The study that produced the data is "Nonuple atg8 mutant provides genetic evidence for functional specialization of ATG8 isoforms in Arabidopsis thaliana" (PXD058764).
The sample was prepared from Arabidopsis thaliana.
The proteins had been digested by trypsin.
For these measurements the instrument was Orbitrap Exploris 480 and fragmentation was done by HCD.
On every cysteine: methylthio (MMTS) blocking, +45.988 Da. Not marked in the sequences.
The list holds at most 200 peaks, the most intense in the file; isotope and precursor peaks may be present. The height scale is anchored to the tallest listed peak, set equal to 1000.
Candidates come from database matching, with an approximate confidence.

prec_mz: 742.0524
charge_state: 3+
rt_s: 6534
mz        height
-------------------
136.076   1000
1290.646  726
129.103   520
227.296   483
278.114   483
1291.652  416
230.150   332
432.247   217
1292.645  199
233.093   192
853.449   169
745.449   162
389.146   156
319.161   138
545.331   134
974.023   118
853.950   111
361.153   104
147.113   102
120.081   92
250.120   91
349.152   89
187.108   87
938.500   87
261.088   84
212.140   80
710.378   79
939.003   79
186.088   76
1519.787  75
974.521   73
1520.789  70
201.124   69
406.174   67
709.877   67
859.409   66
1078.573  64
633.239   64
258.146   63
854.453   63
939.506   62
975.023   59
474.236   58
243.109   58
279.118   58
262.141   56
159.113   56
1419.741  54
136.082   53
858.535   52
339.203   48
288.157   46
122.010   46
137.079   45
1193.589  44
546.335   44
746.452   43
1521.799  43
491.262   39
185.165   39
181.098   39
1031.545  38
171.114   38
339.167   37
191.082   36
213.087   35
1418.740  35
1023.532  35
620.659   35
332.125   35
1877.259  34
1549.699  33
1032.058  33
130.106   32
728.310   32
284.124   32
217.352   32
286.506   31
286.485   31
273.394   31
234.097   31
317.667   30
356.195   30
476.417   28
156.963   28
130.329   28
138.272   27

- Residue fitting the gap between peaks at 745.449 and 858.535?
  The interval measures 113.086 and matches leucine or isoleucine (L/I), residue mass 113.084.

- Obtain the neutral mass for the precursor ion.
  2223.135 Da. Working: subtract the proton mass 1.00728 from the m/z, then multiply by 3.

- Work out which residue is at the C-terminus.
  Lysine, i.e. K.

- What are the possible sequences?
  YNAGISVTKPDACLSIILGDK
How sure: secure

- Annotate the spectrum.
  129.103 → y1-H2O
130.106 → y1-H2O iso1
136.076 → immonium Y
137.079 → immonium Y iso1
147.113 → y1
159.113 → SV-CO internal
171.114 → GI internal
186.088 → NA internal
187.108 → SV internal
201.124 → IS internal
212.140 → TK-H2O internal
213.087 → PD internal
230.150 → TK internal
243.109 → NAG internal
250.120 → a2
258.146 → GIS internal
261.088 → b2-NH3
262.141 → y2
278.114 → b2
279.118 → b2 iso1
284.124 → PDA internal
288.157 → SVT internal
319.161 → y3
332.125 → b3-NH3
349.152 → b3
356.195 → NAGI internal
389.146 → b4-NH3
406.174 → b4
432.247 → y4
545.331 → y5
546.335 → y5 iso1
633.239 → PDACLS internal
709.877 → y13(2+)
710.378 → y13(2+) iso1
745.449 → y7
746.452 → y7 iso1
853.449 → y16(2+)
853.950 → y16(2+) iso1
854.453 → y16(2+) iso2
858.535 → y8
938.500 → y18(2+)
939.003 → y18(2+) iso1
939.506 → y18(2+) iso2
974.023 → y19(2+)
974.521 → y19(2+) iso1
975.023 → y19(2+) iso2
1031.545 → b10
1078.573 → y10
1193.589 → y11
1290.646 → y12
1291.652 → y12 iso1
1292.645 → y12 iso2
1418.740 → y13
1419.741 → y13 iso1
1519.787 → y14
1520.789 → y14 iso1
1521.799 → y14 iso2
1549.699 → b15-NH3